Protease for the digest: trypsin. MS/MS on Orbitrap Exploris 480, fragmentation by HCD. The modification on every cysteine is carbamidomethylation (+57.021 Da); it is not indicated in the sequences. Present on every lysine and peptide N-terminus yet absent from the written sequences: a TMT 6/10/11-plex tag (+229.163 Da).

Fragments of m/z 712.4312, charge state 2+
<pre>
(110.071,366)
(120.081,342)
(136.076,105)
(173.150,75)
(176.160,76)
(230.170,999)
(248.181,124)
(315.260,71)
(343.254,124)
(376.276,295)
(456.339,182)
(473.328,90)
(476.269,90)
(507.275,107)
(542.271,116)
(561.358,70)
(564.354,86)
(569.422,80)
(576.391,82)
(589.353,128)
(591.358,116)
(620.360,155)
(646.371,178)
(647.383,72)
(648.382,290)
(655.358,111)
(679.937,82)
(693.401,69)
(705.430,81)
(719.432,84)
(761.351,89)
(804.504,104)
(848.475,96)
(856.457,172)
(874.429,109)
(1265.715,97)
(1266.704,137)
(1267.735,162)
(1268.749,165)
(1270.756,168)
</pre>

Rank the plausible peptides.
1) YNLVESLK, confident

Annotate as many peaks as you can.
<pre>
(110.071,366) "?"
(120.081,342) "?"
(136.076,105) "imm(Y)"
(173.150,75) "?"
(176.160,76) "?"
(230.170,999) "intact tag"
(248.181,124) "?"
(315.260,71) "?"
(343.254,124) "?"
(376.276,295) "y1"
(456.339,182) "?"
(473.328,90) "?"
(476.269,90) "?"
(507.275,107) "b2"
(542.271,116) "?"
(561.358,70) "?"
(564.354,86) "?"
(569.422,80) "?"
(576.391,82) "y3"
(589.353,128) "?"
(591.358,116) "?"
(620.360,155) "b3"
(646.371,178) "?"
(647.383,72) "?"
(648.382,290) "?"
(655.358,111) "?"
(679.937,82) "?"
(693.401,69) "?"
(705.430,81) "y4"
(719.432,84) "b4"
(761.351,89) "?"
(804.504,104) "y5"
(848.475,96) "b5"
(856.457,172) "?"
(874.429,109) "?"
(1265.715,97) "?"
(1266.704,137) "?"
(1267.735,162) "?"
(1268.749,165) "?"
(1270.756,168) "?"
</pre>

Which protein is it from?
Heparin cofactor 2 (SERPIND1, P05546), residues 403 to 410.

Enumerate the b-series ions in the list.
b2, b3, b4 and b5.